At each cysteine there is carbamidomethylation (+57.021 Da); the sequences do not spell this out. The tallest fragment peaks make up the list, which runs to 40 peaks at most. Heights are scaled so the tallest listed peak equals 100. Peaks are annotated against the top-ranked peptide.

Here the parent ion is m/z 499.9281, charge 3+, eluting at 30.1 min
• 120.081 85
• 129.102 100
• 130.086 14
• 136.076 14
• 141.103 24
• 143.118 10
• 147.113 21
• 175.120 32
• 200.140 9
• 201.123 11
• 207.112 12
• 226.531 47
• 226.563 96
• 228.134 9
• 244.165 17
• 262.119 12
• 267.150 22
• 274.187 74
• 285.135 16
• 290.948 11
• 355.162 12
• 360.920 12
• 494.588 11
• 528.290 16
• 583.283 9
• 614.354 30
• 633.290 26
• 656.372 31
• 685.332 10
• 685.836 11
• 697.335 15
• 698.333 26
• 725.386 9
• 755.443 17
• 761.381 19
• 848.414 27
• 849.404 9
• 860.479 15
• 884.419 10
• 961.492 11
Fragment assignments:
  120.081 F immonium
  175.120 y1
  274.187 y2
  633.290 y5
  685.332 y11++
  685.836 y11++ M+1
  761.381 y6
  848.414 y7
  961.492 y8
Interpretation: KFFNLSKEDDVR - 99%
PTMs: none
Intensity explained: 31%
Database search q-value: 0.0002

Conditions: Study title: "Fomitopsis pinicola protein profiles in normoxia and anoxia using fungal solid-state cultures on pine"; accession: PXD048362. The sample was sourced from Fomitopsis pinicola. The sample was digested using trypsin. Note that the instrument was Orbitrap Exploris 480.